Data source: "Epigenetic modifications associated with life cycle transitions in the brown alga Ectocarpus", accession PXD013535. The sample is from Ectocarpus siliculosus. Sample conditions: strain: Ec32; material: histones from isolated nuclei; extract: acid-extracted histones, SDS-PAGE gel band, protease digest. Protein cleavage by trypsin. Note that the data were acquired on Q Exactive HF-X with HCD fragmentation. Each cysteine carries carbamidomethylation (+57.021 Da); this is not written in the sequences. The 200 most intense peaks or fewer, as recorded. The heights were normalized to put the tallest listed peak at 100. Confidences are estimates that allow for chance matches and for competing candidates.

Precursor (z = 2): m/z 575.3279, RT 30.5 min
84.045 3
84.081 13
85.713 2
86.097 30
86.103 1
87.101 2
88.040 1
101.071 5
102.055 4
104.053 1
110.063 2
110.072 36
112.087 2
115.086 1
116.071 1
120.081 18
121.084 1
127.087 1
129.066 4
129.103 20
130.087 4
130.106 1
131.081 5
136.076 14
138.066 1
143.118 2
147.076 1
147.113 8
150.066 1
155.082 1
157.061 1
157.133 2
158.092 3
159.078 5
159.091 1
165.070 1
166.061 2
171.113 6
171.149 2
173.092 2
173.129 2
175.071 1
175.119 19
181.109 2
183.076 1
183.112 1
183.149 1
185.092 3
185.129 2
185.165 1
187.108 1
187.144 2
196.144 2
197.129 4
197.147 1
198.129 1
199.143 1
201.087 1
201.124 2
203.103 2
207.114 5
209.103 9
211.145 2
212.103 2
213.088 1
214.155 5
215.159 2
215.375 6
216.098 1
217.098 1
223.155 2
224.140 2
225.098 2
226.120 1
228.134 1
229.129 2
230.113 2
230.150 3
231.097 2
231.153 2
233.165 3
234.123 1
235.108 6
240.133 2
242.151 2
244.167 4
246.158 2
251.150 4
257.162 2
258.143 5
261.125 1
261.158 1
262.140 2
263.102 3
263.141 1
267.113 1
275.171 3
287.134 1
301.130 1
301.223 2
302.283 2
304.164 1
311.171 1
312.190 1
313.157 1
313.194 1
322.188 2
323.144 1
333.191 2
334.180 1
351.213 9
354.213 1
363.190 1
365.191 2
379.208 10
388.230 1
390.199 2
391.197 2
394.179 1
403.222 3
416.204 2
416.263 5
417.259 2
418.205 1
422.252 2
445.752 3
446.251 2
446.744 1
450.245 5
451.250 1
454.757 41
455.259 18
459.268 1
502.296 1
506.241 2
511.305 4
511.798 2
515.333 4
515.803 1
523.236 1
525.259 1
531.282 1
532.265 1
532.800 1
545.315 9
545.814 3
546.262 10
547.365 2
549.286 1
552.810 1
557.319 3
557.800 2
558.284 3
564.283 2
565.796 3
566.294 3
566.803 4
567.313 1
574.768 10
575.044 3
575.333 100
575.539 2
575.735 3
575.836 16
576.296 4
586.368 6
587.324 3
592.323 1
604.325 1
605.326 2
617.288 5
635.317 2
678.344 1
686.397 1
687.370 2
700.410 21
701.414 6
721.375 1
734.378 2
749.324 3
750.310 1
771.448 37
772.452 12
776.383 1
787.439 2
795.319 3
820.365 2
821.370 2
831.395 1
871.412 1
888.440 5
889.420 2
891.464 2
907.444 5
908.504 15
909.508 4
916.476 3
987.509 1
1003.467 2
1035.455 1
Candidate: GAIHANAVGLAR
Certainty: firm, 99%
Alternatives: none
Formula: C49H84N18O14
Intensity explained: 54%
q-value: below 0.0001
Protein match: fructose-bisphosphate aldolase (FBA1, D7G0N7)
Assignments: 86.10 imm. L/I | 87.10 imm. L/I isotope | 101.07 a2 | 110.07 imm. H | 112.09 imm. R-NH3 | 129.07 b2 | 143.12 internal-AV-CO | 157.13 internal-AI-CO | 158.09 y1-NH3 | 171.11 internal-AV | 175.12 y1 | 181.11 internal-HA-CO | 185.13 internal-AI | 209.10 internal-HA | 214.16 a3 | 215.16 a3 isotope | 223.16 internal-IH-CO | 224.14 b3-H2O | 228.13 internal-AVG | 229.13 y2-NH3 | 242.15 b3 | 246.16 y2 | 251.15 internal-IH | 322.19 internal-AIH | 323.14 internal-HAN | 351.21 a4 | 379.21 b4 | 416.26 y4 | 422.25 a5 | 450.25 b5 | 451.25 b5 isotope | 454.76 y9^2 | 455.26 y9^2 isotope | 511.31 y10^2 | 515.33 y5 | 564.28 b6 | 575.33 prec^2 | 575.84 prec^2 isotope | 586.37 y6 | 635.32 b7 | 700.41 y7 | 701.41 y7 isotope | 771.45 y8 | 772.45 y8 isotope | 908.50 y9 | 909.51 y9 isotope